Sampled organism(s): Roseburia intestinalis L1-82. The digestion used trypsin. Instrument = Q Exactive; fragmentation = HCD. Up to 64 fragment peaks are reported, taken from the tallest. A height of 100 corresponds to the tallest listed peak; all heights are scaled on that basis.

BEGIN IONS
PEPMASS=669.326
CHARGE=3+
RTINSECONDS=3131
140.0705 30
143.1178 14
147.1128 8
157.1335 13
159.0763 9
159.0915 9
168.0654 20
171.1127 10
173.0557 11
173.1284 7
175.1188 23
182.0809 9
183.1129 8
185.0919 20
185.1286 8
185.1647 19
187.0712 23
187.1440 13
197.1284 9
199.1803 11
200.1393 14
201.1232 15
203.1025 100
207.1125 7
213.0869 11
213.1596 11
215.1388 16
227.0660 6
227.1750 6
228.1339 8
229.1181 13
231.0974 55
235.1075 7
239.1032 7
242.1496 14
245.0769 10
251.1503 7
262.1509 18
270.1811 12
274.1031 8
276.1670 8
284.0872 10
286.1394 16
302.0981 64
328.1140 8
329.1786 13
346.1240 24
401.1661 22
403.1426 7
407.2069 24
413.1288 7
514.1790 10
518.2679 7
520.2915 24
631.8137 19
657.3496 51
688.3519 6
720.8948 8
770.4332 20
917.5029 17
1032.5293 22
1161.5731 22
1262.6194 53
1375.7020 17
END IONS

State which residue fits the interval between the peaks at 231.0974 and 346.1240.
The difference is 115.0266, which corresponds to aspartate (D), residue mass 115.0269.

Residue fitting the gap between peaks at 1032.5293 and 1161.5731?
A difference of 129.0438 is observed; it matches glutamate (E), residue mass 129.0426.

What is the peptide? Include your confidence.
TEDGEVITEDFIHIMTR (confidence 99%)

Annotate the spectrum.
159.0763 int GE-CO, 173.0557 int DG, 175.1188 y(1), 185.1647 int VI-CO, 187.0712 int GE, 187.1440 int IT-CO, 197.1284 int IT-H2O, 201.1232 int EV-CO, 203.1025 a(2), 213.0869 b(2)-H2O, 213.1596 int VI, 215.1388 int IT, 227.0660 int ED-H2O, 229.1181 int EV, 231.0974 b(2), 245.0769 int ED, 251.1503 int IH, 276.1670 y(2), 284.0872 int EDG-H2O, 286.1394 int GEV, 302.0981 int EDG, 328.1140 b(3)-H2O, 329.1786 y(5)++, 346.1240 b(3), 401.1661 int DGEV, 403.1426 b(4), 407.2069 y(3), 514.1790 b(5)-H2O, 520.2915 y(4), 631.8137 y(10)++, 657.3496 y(5), 688.3519 y(11)++, 770.4332 y(6), 917.5029 y(7), 1032.5293 y(8), 1161.5731 y(9), 1262.6194 y(10), 1375.7020 y(11)

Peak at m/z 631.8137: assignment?
The signal at m/z 631.8137 corresponds to y(10)++, namely the last 10 residues (TEDFIHIMTR), charge 2+.